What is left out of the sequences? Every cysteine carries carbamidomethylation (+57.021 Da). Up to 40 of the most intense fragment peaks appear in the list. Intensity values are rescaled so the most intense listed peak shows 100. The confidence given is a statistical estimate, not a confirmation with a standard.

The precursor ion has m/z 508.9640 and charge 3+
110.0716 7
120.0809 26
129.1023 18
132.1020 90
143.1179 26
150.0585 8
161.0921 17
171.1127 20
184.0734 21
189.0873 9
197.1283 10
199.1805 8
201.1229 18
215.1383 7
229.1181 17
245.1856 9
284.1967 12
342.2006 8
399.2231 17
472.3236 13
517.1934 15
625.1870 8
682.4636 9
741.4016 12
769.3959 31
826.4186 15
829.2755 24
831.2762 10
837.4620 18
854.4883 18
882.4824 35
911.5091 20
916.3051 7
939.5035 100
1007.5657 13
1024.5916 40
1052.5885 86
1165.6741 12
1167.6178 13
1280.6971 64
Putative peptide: FKHENIIGILDII
Certainty: confident, 99%
Modified residues: none
Monoisotopic mass: 1523.8712 Da
Precursor error: -0.7 ppm
Intensity explained: 73%
Protein match: Mitogen-activated protein kinase (NEMVEDRAFT_v1g116697, A7SFQ0)
Location: 74-86
Organism: Nematostella vectensis
Observed mass: 1523.870 Da
Peak labels: 110.07: imm H, 120.08: imm F, 132.10: y1+, 143.12: internal-IG-CO, 171.11: internal-IG, 201.12: internal-LD-CO, 229.12: internal-LD, 245.19: y2+, 284.20: internal-IIG, 342.20: y3-H2O+, 399.22: internal-GILD, 741.40: a6+, 769.40: b6+, 854.49: a7+, 882.48: b7+, 911.51: a8+, 939.50: b8+, 1024.59: a9+, 1052.59: b9+, 1165.67: b10+, 1280.70: b11+

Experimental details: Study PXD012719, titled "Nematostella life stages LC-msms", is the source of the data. This one is from Nematostella vectensis. Digested with trypsin. Which instrument? Q Exactive. Fragment m/z values are singly charged equivalents where a charge could be assigned, and as recorded otherwise.